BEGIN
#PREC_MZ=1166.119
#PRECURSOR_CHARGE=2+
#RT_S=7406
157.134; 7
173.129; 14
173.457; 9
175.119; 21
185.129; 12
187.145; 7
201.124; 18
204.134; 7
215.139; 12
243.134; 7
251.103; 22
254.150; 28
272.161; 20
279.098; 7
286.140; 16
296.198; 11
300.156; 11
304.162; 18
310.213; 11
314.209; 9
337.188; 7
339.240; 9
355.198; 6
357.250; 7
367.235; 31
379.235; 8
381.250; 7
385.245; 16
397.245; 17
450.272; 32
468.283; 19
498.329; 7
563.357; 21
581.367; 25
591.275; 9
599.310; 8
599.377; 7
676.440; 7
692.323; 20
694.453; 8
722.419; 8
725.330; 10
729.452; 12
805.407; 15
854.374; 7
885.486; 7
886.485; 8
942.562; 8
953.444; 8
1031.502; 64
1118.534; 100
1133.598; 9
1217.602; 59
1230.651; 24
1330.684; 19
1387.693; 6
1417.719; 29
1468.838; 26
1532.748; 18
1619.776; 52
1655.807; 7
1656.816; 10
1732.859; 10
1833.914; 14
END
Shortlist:
1. ALSILTISDSLVSPEITSAEER (0.99)
Mods: none | Molecular formula: C100H171N25O38 | Calculated monoisotopic mass: 2330.2217 Da | Source protein: Uridine phosphorylase (deoD, D5RD99) | Protein's organism: Fusobacterium nucleatum | Order taken from the database: A1-L2, P14-E15, S18-E20
Fragment assignments: 1118.534 = y10, 1031.502 = y9, 1217.602 = y11, 1619.776 = y15, 367.235 = b4-H2O, 1417.719 = y13, 254.150 = b3-H2O, 581.367 = b6-H2O, 175.119 = y1, 272.161 = b3, 692.323 = y6, 1330.684 = y12, 1532.748 = y14, 201.124 = internal LS, 304.162 = y2, 397.245 = internal LVSP, 385.245 = b4, 805.407 = y7, 1833.914 = y17, 173.129 = internal LS-CO, 215.139 = internal LT, 185.129 = b2, 296.198 = internal LSI-H2O, 1732.859 = y16, 591.275 = y5, 314.209 = internal LSI, 694.453 = b7-H2O, 357.250 = a4, 187.145 = internal LT-CO, 498.329 = b5, 157.134 = a2, 599.377 = b6, 243.134 = internal EI

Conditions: Sample from Fusobacterium nucleatum subsp. nucleatum ATCC 23726. Conditions of this sample: strain: ATCC 23726; material: cells; genome: NZ_CP028109.1. Digestion was done with trypsin. The mass spectrometer used was Orbitrap Fusion, with HCD as the fragmentation method.